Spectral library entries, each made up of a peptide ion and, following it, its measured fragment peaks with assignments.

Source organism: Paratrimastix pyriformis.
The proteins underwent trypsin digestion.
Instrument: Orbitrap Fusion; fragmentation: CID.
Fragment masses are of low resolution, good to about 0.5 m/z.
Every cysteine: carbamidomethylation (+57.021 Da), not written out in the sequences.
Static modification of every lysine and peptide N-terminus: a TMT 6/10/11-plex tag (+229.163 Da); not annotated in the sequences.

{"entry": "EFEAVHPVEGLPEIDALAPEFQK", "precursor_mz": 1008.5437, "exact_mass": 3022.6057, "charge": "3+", "masses": [471.81, 555.80, 569.93, 634.30, 635.07, 651.39, 663.04, 705.20, 706.03, 710.33, 719.68, 794.15, 805.35, 806.50, 832.65, 877.54, 878.74, 889.27, 942.81, 946.72, 947.71, 948.58, 949.56, 950.60, 982.41, 1024.85, 1038.53, 1039.29, 1061.69, 1062.66, 1074.53, 1132.76, 1133.77, 1247.88, 1248.85, 1324.89, 1437.92, 1439.02, 1587.02, 1588.05], "heights": [3, 3, 4, 4, 5, 4, 18, 6, 13, 3, 34, 4, 10, 4, 9, 70, 29, 13, 24, 21, 7, 27, 10, 3, 36, 5, 18, 30, 9, 3, 100, 8, 4, 8, 5, 3, 11, 9, 18, 14], "assignment": ["b6^2", "", "b8^2", "", "", "y3", "b10^2", "", "", "", "b11^2", "y12^2", "b5", "b5+i", "b13^2", "y5", "y5+i", "b14^2", "", "b15^2", "", "y6", "y6+i", "", "b16^2", "", "b17^2", "", "y7", "y7+i", "b18^2", "y8", "y8+i", "y9", "y9+i", "", "b11", "b11+i", "y12", "y12+i"]}
Estimated probability: 0.99

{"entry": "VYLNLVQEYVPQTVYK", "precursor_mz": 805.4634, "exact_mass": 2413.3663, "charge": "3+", "masses": [376.36, 408.29, 466.50, 473.97, 483.00, 530.61, 532.57, 539.36, 540.50, 589.34, 595.06, 638.39, 639.47, 662.56, 676.59, 726.21, 739.51, 740.63, 833.24, 880.20, 889.26, 929.96, 931.58, 932.62, 938.61, 939.27, 946.55, 947.66, 963.86, 964.64, 965.75, 1020.55, 1059.82, 1063.73, 1064.72, 1188.83, 1189.84, 1451.04, 1452.01, 1453.08], "heights": [10, 4, 6, 15, 60, 4, 5, 55, 14, 3, 61, 8, 4, 8, 82, 100, 9, 4, 3, 4, 12, 79, 16, 6, 9, 3, 8, 4, 4, 82, 58, 8, 4, 4, 4, 6, 5, 28, 32, 5], "assignment": ["y1", "", "", "", "y6^2", "", "y7^2", "y2", "y2+i", "", "b8^2", "y3", "y3+i", "", "b9^2", "b10^2", "y4", "y4+i", "", "b13-18^2", "b13^2", "b14-18^2", "b6", "b6+i", "b14^2", "", "y6-18", "", "", "y6", "y6+i", "", "b7", "y7", "", "b8", "b8+i", "b10", "", ""]}
Estimated probability: 0.99